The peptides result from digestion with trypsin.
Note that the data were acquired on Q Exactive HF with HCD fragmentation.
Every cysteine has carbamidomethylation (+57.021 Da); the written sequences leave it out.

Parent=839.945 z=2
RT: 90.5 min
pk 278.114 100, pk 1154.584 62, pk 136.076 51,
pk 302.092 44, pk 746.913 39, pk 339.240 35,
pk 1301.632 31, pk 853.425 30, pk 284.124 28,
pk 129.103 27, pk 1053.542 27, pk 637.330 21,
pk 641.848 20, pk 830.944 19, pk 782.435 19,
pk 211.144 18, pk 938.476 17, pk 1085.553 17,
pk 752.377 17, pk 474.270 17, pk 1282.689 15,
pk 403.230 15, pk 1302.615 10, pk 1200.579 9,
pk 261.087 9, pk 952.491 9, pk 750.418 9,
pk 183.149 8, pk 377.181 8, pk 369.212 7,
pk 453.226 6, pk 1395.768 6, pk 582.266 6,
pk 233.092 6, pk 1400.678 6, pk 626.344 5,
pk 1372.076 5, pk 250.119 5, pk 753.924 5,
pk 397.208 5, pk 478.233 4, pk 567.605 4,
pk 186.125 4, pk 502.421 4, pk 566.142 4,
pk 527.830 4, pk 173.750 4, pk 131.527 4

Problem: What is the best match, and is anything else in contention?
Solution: {"DAPLKTTVTGLEMFR": "99%"}

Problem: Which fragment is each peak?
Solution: b3+ 284.124; internal PLK 339.240; a4+ 369.212; b4+ 397.208; y3+ 453.226; y4+ 582.266; b6+ 626.344; y11++ 641.848; y13++ 746.913; y6+ 752.377; y14++ 782.435; p-H2O++ 830.944; y7+ 853.425; y8+ 952.491; y9+ 1053.542; y10+ 1154.584; y11+ 1282.689; y12+ 1395.768

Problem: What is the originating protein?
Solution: Elongation factor Tu (tuf, A0A3S6QPR2, Liquorilactobacillus hordei), residues 250 to 264.